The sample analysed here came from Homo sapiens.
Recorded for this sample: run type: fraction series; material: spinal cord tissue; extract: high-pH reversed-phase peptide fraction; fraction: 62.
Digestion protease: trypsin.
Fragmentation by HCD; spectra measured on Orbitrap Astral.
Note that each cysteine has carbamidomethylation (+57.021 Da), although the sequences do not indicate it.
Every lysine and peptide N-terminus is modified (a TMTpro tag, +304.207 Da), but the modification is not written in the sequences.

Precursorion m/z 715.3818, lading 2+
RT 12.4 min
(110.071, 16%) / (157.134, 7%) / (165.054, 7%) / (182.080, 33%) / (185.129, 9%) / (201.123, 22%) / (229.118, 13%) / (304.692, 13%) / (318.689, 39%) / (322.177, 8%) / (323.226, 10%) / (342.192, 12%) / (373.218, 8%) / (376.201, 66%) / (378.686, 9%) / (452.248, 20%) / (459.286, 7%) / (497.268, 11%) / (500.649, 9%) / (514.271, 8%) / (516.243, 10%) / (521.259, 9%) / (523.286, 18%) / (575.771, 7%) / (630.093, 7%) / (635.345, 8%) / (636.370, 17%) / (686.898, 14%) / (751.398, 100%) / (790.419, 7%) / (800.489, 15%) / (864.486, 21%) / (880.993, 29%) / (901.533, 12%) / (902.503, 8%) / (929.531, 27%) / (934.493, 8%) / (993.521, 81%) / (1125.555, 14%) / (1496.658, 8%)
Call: M(ox)ALDIEIAAY (prob. 99%)
Modified residues: oxidation on M1; Calculated mass: 1428.7495 Da; Precursor mass error: -0.3 ppm; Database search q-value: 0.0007; Cleavage: one end was not made by the enzyme; Order not fixed by the main ion series: I7-A9
Peak labels:
- 182.080: y1
- 452.248: b1
- 459.286: b2-CH4SO
- 523.286: b2
- 636.370: b3
- 751.398: b4
- 864.486: b5
- 993.521: b6